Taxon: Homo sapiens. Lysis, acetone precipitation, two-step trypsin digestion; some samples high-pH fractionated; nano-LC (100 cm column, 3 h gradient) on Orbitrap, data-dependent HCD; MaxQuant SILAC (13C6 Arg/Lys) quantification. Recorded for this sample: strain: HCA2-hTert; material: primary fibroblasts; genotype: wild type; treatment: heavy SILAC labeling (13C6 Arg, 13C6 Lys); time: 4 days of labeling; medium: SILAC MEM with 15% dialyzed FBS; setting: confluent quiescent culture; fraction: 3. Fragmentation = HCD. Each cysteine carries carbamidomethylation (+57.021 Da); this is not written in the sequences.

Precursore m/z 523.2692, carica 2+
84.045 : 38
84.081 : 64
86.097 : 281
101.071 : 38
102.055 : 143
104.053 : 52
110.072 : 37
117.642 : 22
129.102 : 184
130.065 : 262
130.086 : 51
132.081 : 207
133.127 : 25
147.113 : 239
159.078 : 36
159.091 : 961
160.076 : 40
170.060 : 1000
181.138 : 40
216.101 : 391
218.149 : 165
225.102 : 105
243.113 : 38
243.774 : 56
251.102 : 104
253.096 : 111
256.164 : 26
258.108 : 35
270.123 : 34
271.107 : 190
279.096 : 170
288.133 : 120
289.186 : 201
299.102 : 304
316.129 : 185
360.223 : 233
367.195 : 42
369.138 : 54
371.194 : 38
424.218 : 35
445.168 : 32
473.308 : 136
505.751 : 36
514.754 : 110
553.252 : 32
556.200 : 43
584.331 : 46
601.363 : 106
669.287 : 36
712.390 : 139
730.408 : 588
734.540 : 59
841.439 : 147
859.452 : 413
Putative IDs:
- WEEQLAAAK: 0.99
Formula: C47H72N12O15 | Theoretical neutral mass: 1044.5240 Da | Precursor error: -0.2 ppm | Share of listed intensity explained: 57% | Protein: Glucosidase 2 subunit beta (PRKCSH, P14314) | Organism: Homo sapiens
Fragment ions: 147.113 y1, 218.149 y2, 289.186 y3, 360.223 y4, 473.308 y5, 601.363 y6, 730.408 y7, 859.452 y8, 316.129 b2, 445.168 b3, 129.102 y1-H2O, 130.086 y1-NH3, 712.390 y7-H2O, 841.439 y8-H2O, 556.200 b4-NH3, 669.287 b5-NH3, 288.133 a2, 514.754 p-NH3^2, 256.164 internal-LAA, 258.108 internal-EQ, 371.194 internal-EQL, 84.045 imm E-H2O, 84.081 imm K-NH3, 86.097 imm L/I, 101.071 imm Q, 102.055 imm E, 159.091 imm W